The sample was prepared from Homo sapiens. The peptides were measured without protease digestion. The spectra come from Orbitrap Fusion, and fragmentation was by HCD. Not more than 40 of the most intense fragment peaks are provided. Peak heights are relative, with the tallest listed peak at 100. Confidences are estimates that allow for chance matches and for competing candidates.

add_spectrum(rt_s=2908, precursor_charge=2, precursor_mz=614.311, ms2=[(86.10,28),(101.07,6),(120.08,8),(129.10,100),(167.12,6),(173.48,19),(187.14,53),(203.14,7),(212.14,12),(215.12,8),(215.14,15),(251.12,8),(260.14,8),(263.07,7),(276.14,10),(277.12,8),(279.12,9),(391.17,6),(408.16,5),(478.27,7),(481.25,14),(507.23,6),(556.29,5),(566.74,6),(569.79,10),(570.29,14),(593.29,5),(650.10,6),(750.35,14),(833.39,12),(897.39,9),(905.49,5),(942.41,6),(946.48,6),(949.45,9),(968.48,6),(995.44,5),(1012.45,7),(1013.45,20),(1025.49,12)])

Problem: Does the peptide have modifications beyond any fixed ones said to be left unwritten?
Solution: Yes. What should be reported: oxidation on M7.

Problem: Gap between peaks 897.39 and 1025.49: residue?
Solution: Gap 128.10: lysine (K), residue mass 128.09.

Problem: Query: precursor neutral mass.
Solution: The value is 1226.607 Da, the product of (m/z − 1.00728) and 2.

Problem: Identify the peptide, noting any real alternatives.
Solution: KMFEVDM[Oxidation]KIA, 99%

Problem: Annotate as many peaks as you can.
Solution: y2 (203.14) | y4 (478.27) | y5 (593.29) | y8 (968.48) | b2 (260.14) | b6 (750.35) | b7 (897.39) | b8 (1025.49) | b9^2 (569.79) | b7-CH4SO (833.39) | internal DM[Oxidation]K (391.17) | internal MFE (408.16) | internal MFEV (507.23) | imm L/I (86.10) | imm F (120.08) | b9^2 M+1 (570.29)

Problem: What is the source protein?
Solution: Poly(A) polymerase alpha (PAPOLA, P51003), residues 475 to 484.

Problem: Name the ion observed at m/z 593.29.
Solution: mz=593.29; ion=y5; description=the last 5 residues (DMKIA), charge 1+

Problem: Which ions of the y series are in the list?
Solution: y2, y4, y5 and y8.